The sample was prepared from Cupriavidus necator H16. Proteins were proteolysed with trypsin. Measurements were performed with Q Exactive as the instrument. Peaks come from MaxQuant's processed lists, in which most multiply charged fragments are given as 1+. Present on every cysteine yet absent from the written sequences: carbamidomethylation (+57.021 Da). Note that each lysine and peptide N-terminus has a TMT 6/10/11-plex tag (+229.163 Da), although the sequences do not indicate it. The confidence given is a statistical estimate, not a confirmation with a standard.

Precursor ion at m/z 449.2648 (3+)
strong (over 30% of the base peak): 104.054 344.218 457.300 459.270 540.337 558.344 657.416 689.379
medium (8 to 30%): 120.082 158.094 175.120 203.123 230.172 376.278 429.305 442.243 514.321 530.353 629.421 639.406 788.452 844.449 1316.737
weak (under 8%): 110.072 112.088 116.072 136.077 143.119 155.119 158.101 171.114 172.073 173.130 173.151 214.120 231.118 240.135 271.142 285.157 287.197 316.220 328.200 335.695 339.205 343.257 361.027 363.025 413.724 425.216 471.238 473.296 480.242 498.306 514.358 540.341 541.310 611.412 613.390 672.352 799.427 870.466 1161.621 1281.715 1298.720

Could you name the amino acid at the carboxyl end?
R = arginine.

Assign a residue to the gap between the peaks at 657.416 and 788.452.
Measured gap 131.036 versus residue mass 131.040: a match to methionine (M).

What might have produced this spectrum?
* GGLTVMVNGIR [almost certain, 99%]

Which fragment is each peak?
M immonium at 104.054 | R-NH3 immonium at 112.088 | internal GL-CO at 143.119 | y1-NH3 at 158.094 | internal GL at 171.114 | internal NG at 172.073 | y1 at 175.120 | internal VM-CO at 203.123 | internal VN at 214.120 | tag ion at 230.172 | internal VM at 231.118 | internal VNG at 271.142 | internal NGI at 285.157 | b1 at 287.197 | a2 at 316.220 | y3-NH3 at 328.200 | b2 at 344.218 | a3 at 429.305 | y4-NH3 at 442.243 | b3 at 457.300 | y4 at 459.270 | a4 at 530.353 | b4-H2O at 540.337 | y5-NH3 at 541.310 | b4 at 558.344 | a5 at 629.421 | b5-H2O at 639.406 | b5 at 657.416 | y6-NH3 at 672.352 | y6 at 689.379 | b6 at 788.452

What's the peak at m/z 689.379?
The ion y6 accounts for m/z 689.379: the last 6 residues (MVNGIR), charge 1+.